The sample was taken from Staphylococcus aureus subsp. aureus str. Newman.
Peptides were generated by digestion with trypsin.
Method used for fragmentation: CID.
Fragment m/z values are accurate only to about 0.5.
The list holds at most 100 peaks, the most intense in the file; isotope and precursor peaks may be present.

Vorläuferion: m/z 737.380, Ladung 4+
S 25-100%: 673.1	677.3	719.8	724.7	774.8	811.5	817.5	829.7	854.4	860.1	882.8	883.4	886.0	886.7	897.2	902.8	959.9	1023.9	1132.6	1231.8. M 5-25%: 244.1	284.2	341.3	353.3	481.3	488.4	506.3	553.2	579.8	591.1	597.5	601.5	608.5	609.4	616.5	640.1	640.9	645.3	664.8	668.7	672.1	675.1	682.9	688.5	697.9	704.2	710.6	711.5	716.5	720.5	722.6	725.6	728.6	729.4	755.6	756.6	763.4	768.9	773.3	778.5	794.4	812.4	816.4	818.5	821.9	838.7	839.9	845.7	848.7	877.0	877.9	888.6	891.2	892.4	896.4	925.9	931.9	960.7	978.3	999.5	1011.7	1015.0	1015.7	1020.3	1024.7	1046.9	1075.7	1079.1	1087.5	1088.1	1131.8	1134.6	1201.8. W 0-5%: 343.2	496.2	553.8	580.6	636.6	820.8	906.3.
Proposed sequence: QIQQQFQQFLATHFPEHQLLAEEK[Label:13C(6)15N(2)]
Assignment confidence: near certain
Elemental formula: C128[13C]6H200N34[15N]2O39
Matched intensity: 30%
Bonds covered: 13 of 23
Organism: Staphylococcus aureus
Fragment matches:
| m/z | ion |
|---|---|
| 774.8 | y19^3+ |
| 817.5 | y20^3+ |
| 829.7 | y14^2+ |
| 860.1 | y21^3+ |
| 959.9 | y16^2+ |
| 1023.9 | y17^2+ |
| 886.0 | y15^2+ |
| 883.4 | b7-H2O |
| 902.8 | y22^3+ |
| 682.9 | y17^3+ |
| 877.0 | y15-H2O^2+ |
| 675.1 | y11^2+ |
| 640.1 | y16^3+ |
| 710.6 | y6 |
| 284.2 | y2 |
| 773.3 | b6 |
| 597.5 | y5 |